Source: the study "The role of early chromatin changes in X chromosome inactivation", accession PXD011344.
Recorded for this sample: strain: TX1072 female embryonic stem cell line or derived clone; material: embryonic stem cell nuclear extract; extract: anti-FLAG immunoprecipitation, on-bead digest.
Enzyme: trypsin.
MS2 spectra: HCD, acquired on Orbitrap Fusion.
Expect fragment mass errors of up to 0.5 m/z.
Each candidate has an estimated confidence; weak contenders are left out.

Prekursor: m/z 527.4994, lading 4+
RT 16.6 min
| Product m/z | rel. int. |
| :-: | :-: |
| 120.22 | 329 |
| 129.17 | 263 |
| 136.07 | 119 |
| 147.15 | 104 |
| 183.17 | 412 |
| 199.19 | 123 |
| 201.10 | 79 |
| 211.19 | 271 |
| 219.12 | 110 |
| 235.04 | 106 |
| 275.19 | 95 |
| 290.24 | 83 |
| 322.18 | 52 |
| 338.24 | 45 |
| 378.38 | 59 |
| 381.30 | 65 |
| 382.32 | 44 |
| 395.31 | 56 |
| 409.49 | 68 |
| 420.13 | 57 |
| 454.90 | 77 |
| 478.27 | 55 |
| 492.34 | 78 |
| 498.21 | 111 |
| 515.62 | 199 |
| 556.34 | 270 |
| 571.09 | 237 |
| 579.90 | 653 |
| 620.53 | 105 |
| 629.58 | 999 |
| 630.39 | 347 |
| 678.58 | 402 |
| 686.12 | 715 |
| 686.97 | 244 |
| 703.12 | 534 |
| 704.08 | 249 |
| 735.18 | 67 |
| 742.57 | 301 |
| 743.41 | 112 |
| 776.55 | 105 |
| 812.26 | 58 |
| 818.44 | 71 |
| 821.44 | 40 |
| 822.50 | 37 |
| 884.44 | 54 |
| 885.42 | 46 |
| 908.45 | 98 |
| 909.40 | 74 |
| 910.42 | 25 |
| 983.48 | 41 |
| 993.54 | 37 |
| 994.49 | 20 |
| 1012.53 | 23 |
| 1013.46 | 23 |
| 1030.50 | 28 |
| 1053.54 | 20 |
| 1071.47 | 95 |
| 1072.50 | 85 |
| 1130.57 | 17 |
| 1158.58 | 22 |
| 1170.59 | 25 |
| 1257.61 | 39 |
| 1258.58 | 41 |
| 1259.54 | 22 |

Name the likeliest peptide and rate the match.
M[+15.9949]SSYAFFVQTCREEHKK
Confidence: secure

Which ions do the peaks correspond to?
y1	147.15
y2	275.19
y8	1030.50
y8++	515.62
y9	1158.58
y9++	579.90
y10	1257.61
y10++	629.58
y10+++	420.13
y12++	776.55
y13++	812.26
b2	235.04
b3	322.18
b5	556.34
y1-H2O	129.17
y3-NH3	395.31
y8-H2O	1012.53
y10-H2O++	620.53
y14-H2O++	884.44
y9-H2O++ or y9-NH3++	571.09
y11++ or b6	703.12
Imm-F	120.22
Imm-Y	136.07

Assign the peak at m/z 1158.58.
The peak at m/z 1158.58 is assigned to y9, which represents the last 9 residues (QTCREEHKK), charge 1+.